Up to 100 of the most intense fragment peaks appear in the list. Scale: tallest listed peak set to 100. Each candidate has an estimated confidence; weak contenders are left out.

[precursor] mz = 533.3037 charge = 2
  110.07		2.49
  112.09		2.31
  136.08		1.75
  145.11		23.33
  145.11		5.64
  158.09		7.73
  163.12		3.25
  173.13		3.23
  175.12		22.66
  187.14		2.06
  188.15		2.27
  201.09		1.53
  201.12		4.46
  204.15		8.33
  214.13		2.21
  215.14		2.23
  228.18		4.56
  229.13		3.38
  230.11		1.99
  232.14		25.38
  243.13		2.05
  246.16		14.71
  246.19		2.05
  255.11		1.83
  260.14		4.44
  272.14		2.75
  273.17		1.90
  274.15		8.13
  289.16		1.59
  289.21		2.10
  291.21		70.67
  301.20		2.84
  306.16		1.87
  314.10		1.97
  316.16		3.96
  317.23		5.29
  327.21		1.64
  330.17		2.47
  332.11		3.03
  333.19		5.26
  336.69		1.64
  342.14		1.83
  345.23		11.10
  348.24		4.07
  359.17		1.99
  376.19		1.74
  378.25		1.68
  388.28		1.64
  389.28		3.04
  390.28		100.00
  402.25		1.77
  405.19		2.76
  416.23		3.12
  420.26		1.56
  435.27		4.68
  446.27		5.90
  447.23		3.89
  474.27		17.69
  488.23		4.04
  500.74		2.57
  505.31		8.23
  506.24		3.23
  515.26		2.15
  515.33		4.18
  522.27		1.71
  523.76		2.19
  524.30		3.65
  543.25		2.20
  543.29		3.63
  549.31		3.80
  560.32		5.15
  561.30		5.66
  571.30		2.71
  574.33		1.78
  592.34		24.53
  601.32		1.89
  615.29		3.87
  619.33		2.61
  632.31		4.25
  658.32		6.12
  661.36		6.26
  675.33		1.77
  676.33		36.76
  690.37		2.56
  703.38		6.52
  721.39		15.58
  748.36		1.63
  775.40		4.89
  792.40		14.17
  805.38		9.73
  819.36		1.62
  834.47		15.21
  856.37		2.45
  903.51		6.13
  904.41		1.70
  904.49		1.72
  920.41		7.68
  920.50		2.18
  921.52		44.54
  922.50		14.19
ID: (+144.10)-SLESDVK(+144.10) (0.99)
Formula: C40[13C]6H80N10[15N]2O16
Calculated monoisotopic mass: 1064.5957 Da
Explained intensity: 56%
Backbone bonds with an ion: 6 of 6
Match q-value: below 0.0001
Protein match: Annexin A13 (Anxa13, Q99JG3)
Organism: Mus musculus
Order not shown by the fragments: none
Peaks accounted for: y2 = 390.28; y1 = 291.21; b5 = 676.33; b1 = 232.14; y4 = 592.34; intact tag = 145.11; b3 = 474.27; y5 = 721.39; y6 = 834.47; b2 = 345.23; a1 = 204.15; y3 = 505.31; y5-H2O = 703.38; b5-H2O = 658.32; a3 = 446.27; b4 = 561.30; a2 = 317.23; b6 = 775.40; parent-H2O++ = 524.30; b4-H2O = 543.29; internal-ESD = 332.11; internal-LES = 330.17; internal-LE-CO = 215.14; internal-LE = 243.13; internal-ESD-H2O = 314.10; y4-H2O = 574.33; b2-H2O = 327.21

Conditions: The material is from Mus musculus. Sample conditions: material: sperm; itraq mix: Cmtm4 knockout and wild type. For digestion, trypsin was used. The mass spectrometer was Q Exactive.